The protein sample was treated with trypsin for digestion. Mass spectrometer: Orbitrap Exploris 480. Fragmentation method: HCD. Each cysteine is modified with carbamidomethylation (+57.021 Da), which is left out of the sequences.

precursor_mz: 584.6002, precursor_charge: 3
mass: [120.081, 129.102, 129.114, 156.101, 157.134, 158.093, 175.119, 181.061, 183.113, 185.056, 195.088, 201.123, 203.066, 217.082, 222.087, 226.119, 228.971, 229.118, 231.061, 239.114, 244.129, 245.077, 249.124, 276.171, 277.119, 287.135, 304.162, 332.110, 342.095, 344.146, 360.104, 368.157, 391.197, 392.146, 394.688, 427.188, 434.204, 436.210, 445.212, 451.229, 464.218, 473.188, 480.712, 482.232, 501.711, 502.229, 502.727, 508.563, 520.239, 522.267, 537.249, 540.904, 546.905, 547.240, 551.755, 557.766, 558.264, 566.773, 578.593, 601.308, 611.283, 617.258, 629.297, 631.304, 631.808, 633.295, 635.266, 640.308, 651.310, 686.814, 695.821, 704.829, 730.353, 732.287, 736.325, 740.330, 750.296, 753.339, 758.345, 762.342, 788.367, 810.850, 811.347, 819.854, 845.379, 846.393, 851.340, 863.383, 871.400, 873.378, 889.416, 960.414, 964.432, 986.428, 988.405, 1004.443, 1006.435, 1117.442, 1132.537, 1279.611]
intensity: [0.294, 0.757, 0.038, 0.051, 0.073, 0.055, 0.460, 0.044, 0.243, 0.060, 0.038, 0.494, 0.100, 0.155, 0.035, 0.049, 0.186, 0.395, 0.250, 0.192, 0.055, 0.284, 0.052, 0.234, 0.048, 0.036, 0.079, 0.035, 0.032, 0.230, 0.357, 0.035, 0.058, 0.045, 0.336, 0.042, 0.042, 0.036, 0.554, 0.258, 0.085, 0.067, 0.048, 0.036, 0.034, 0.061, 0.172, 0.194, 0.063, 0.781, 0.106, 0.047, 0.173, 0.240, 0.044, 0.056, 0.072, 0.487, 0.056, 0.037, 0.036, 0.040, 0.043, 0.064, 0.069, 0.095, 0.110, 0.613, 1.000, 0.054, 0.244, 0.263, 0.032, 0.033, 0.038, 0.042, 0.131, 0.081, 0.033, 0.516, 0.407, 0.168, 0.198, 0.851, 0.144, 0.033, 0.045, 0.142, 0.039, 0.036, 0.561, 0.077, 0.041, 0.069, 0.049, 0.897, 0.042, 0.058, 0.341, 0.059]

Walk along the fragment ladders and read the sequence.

The precursor ion at m/z 584.6002 carries charge 3+, so its neutral mass is 1750.779 Da.

The y series is read from the C-terminus and starts from water plus a proton (19.018):
y1 175.119: +156.101 = R
y2 304.162: +129.043 = E
y3 451.229: +147.067 = F
y4 522.267: +71.038 = A
y5 651.310: +129.043 = E
y6 788.367: +137.057 = H
y7 889.416: +101.049 = T
y8 1004.443: +115.027 = D
y9 1132.537: +128.094 = K
y10 1279.611: +147.074 = F
Subtract the last y ion from the whole peptide (MH+): 472.18 = an unresolved gap

Series: b; read from: N-terminus; start: a proton (1.007):
b2 229.118: +228.111 = tentatively D + L/I, or E + V, or M + P, order unknown
b3 344.146: +115.028 = D
b4 473.188: +129.042 = E
b 863.383: +390.195 = an unresolved gap
b 964.432: +101.049 = T

Sequence with mass gaps: <228.111>DEFKDTHEAFER.

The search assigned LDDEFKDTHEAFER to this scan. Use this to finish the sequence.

LD accounts for the 228.111 gap (calc. 228.111).
Its calculated mass is 1750.780 Da, and the precursor gives 1750.779.

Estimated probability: 99%
Annotated peaks:
  175.119 y(1) +R
  304.162 y(2) +E
  451.229 y(3) +F
  226.119 y(3)²⁺
  522.267 y(4) +A
  651.310 y(5) +E
  788.367 y(6) +H
  394.688 y(6)²⁺
  889.416 y(7) +T
  445.212 y(7)²⁺
  1004.443 y(8) +D
  502.727 y(8)²⁺
  1132.537 y(9) +K
  566.773 y(9)²⁺
  1279.611 y(10) +F
  640.308 y(10)²⁺
  704.829 y(11)²⁺ +E
  762.342 y(12)²⁺ +D
  508.563 y(12)³⁺
  819.854 y(13)²⁺ +D
  546.905 y(13)³⁺
  229.118 b(2) +LD
  344.146 b(3) +D
  473.188 b(4) +E
  863.383 b(7) +FKD
  964.432 b(8) +T
  158.093 y(1)-NH3
  287.135 y(2)-NH3
  434.204 y(3)-NH3
  633.295 y(5)-H2O
  871.400 y(7)-H2O
  436.210 y(7)-H2O²⁺
  986.428 y(8)-H2O
  557.766 y(9)-H2O²⁺
  558.264 y(9)-NH3²⁺
  631.304 y(10)-H2O²⁺
  695.821 y(11)-H2O²⁺
  753.339 y(12)-H2O²⁺
  810.850 y(13)-H2O²⁺
  811.347 y(13)-NH3²⁺
  201.123 a(2)
  578.593 precursor-H2O³⁺
  203.066 internal-DD-CO
  217.082 internal-DT
  231.061 internal-DD
  239.114 internal-TH
  244.129 internal-KD
  245.077 internal-DE
  249.124 internal-EF-CO
  276.171 internal-FK
  277.119 internal-EF
  342.095 internal-DDE-H2O
  360.104 internal-DDE
  368.157 internal-THE
  391.197 internal-FKD
  392.146 internal-DEF
  520.239 internal-DEFK
  120.081 immonium F
  129.114 immonium R
  547.240 y(13)³⁺+i
  631.808 y(10)-H2O²⁺+i